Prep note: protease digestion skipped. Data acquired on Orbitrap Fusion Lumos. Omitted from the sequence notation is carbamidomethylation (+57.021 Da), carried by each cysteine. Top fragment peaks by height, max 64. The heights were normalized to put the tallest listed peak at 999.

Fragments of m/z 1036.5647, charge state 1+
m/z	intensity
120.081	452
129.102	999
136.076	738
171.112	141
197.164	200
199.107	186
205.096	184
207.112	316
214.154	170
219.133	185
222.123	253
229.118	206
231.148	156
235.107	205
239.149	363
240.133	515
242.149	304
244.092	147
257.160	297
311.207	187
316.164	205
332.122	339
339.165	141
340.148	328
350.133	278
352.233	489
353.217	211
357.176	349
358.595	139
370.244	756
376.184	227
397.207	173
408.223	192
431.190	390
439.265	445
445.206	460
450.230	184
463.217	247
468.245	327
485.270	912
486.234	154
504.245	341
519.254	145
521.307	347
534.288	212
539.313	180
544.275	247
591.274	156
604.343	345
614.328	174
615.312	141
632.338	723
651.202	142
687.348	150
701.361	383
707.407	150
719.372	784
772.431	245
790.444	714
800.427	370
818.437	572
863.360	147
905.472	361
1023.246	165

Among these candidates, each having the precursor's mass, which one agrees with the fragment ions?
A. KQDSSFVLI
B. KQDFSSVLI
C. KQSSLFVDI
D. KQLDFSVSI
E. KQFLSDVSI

Option D, KQLDFSVSI.

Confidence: near certain
Fragment matches:
* 120.081 = immonium F
* 219.133 = y2
* 257.160 = b2
* 332.122 = int. DFS-H2O
* 350.133 = int. DFS
* 357.176 = int. QLD
* 370.244 = b3
* 376.184 = int. LDF
* 463.217 = int. LDFS
* 468.245 = b4-NH3
* 485.270 = b4
* 504.245 = int. QLDF
* 534.288 = y5-H2O
* 604.343 = a5
* 614.328 = b5-H2O
* 615.312 = b5-NH3
* 632.338 = b5
* 701.361 = b6-H2O
* 719.372 = b6
* 790.444 = a7
* 800.427 = b7-H2O
* 818.437 = b7
* 905.472 = b8